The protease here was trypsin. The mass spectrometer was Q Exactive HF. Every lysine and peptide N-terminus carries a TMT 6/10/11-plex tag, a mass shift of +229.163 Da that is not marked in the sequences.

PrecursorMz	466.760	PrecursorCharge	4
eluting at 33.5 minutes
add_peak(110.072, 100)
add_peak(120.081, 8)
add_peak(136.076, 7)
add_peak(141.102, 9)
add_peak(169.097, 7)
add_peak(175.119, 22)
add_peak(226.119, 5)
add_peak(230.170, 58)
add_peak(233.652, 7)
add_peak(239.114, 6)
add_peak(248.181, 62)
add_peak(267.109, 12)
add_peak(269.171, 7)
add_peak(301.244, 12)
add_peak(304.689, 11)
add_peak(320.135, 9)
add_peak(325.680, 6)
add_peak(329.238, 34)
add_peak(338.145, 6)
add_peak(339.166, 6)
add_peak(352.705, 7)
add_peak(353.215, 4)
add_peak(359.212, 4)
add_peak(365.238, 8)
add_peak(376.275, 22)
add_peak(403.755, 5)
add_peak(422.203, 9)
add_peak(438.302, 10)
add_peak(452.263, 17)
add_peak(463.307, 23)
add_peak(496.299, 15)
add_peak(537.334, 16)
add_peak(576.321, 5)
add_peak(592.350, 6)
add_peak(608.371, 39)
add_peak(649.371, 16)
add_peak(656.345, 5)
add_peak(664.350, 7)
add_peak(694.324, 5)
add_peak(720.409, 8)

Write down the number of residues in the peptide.
It contains 15 residues.

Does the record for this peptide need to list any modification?
No.

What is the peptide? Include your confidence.
VHAAPPSGTPAGESK (firm)

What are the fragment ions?
376.275 [y1] | 463.307 [y2] | 592.350 [y3] | 649.371 [y4] | 720.409 [y5] | 664.350 [y12^2] | 329.238 [b1] | 233.652 [b2^2] | 537.334 [b3] | 269.171 [b3^2] | 608.371 [b4] | 304.689 [b4^2] | 353.215 [b5^2] | 301.244 [a1] | 438.302 [a2] | 141.102 [int AP-28] | 169.097 [int AP] | 226.119 [int PAG] | 339.166 [int PPSG] | 110.072 [H immonium] | 230.170 [cleaved tag]

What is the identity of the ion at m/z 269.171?
m/z: 269.171 | Ion: b3^2 | Description: the first 3 residues (VHA), charge 2+

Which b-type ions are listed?
b1, b2, b3, b4 and b5.

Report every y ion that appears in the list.
y1, y2, y3, y4, y5 and y12.

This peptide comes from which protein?
14 kDa phosphohistidine phosphatase (MAMDC4, F6S9L8), residues 27 to 41.